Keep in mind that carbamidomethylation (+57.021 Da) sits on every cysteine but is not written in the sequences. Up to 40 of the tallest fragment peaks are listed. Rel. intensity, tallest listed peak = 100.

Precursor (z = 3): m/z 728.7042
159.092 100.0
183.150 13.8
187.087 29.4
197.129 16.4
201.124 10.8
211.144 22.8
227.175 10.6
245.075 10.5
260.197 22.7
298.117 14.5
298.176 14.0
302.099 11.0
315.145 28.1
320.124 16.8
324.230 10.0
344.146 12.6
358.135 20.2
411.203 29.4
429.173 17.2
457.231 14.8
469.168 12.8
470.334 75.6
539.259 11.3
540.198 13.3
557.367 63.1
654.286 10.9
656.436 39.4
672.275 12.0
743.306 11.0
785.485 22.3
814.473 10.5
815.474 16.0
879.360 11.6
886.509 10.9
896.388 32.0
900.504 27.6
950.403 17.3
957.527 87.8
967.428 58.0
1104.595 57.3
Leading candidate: [Gln->pyro-Glu]-QIWQDNQALFGDEVSPLLK
How sure: very strong, 99%
Runners-up: none close
Modifications: cyclisation to pyroglutamate on the N-terminus; Molecular formula: C100H150N24O31; Theoretical neutral mass: 2183.0899 Da; Mass error: +0.4 ppm; Share of listed intensity explained: 85%; Bond coverage: 13 of 18; Protein match: Negative elongation factor B (NELFB, Q8WX92); Taxon: Homo sapiens; Precursor neutral mass: 2183.091 Da
Peaks accounted for:
159.092,W immonium
183.150,int. PL-CO
197.129,a2
211.144,int. PL
227.175,int. LL
245.075,int. DE
260.197,y2
298.176,int. SPL
302.099,int. GDE
315.145,int. WQ
320.124,int. FGD
324.230,int. PLL
344.146,int. DEV
358.135,int. QDN
411.203,b3
429.173,int. DNQA
470.334,y4
539.259,b4
557.367,y5
654.286,b5
656.436,y6
785.485,y7
879.360,b7-NH3
896.388,b7
900.504,y8
950.403,b8-NH3
957.527,y9
967.428,b8
1104.595,y10

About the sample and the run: The analysed material came from Homo sapiens. Proteins were proteolysed with trypsin. How were the ions fragmented? By HCD.